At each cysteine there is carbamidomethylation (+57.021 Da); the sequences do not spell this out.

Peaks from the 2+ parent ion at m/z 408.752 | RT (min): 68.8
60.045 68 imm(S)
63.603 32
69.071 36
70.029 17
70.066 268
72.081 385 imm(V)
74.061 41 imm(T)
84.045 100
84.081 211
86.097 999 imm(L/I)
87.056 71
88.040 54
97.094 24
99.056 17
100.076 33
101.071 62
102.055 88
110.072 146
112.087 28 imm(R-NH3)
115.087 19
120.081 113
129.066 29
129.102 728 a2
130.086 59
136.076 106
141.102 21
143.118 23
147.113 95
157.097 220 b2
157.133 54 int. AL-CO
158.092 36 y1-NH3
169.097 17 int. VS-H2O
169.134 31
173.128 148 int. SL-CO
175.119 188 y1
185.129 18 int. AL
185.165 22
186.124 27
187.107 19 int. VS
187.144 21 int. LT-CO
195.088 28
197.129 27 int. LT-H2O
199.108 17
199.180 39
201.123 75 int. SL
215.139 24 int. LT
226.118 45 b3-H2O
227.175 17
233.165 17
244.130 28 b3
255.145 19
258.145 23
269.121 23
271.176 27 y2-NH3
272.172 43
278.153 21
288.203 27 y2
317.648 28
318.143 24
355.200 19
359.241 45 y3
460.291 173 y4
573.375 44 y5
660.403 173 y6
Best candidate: GVSLTALR
Confidence in the match: 99%
Mods: none | Theoretical neutral mass: 815.4865 Da | Explained intensity: 64% | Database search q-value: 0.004 | Observed mass: 815.489 Da

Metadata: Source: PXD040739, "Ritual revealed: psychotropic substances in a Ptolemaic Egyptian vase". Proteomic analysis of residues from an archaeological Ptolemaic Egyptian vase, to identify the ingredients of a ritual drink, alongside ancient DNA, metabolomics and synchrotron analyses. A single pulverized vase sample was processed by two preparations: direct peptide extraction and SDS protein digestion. Sample conditions: material: archaeological vase residue (pulverized pottery); extract: SDS digest with trypsin (S-Trap). Proteins were digested with trypsin. Instrument used: Q Exactive Plus. Fragmentation used: HCD.